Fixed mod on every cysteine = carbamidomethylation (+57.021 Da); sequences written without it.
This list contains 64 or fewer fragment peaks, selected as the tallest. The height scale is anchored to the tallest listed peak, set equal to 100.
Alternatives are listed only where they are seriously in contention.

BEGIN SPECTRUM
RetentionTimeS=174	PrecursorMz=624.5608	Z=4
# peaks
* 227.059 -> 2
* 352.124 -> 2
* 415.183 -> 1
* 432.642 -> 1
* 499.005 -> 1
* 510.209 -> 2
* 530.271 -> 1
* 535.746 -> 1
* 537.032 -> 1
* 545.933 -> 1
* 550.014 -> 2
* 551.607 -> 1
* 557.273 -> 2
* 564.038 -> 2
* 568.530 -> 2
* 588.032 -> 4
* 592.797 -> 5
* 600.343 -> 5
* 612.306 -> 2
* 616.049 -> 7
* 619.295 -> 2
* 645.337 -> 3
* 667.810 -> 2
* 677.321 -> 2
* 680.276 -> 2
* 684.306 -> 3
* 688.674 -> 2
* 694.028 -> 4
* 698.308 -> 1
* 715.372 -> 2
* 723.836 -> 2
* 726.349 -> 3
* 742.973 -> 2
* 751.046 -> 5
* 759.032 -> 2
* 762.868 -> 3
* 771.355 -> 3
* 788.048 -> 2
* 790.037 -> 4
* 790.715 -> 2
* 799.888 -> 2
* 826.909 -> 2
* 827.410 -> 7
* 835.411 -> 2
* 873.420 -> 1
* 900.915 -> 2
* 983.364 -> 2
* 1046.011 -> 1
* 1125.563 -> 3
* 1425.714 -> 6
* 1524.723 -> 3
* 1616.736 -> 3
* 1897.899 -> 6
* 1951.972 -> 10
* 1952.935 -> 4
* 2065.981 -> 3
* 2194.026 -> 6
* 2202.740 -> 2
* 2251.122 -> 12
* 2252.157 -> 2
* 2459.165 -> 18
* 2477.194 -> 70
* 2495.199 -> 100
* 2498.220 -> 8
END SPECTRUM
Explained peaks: {"535.746": "b10++", "557.273": "y16+++", "600.343": "y6+", "694.028": "y20+++", "698.308": "b7+", "715.372": "y7+", "751.046": "y22+++", "835.411": "y16++", "1951.972": "y19+", "2251.122": "y22+", "2495.199": "p+"}
Putative peptide: EDGNKPGKEDGNKPGKEDGNKPGK [90%]
Mods: none | Molecular formula: C102H167N33O40 | Theoretical neutral mass: 2494.2048 Da | Intensity explained: 39% | Precursor neutral mass: 2494.214 Da | Order taken from the database: E1-D2, G3-N4, P6-G7, E9-D10, G11-E17, G19-K24

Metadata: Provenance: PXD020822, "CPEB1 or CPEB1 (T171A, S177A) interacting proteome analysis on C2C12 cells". The sample was sourced from Mus musculus. Sample conditions: strain: C2C12; material: myoblast cells; treatment: mVenus antibody immunoprecipitation; time: 48 hours after transfection; medium: DMEM with 10% fetal bovine serum. Protein digestion was performed with trypsin. Instrument for these spectra: timsTOF Pro.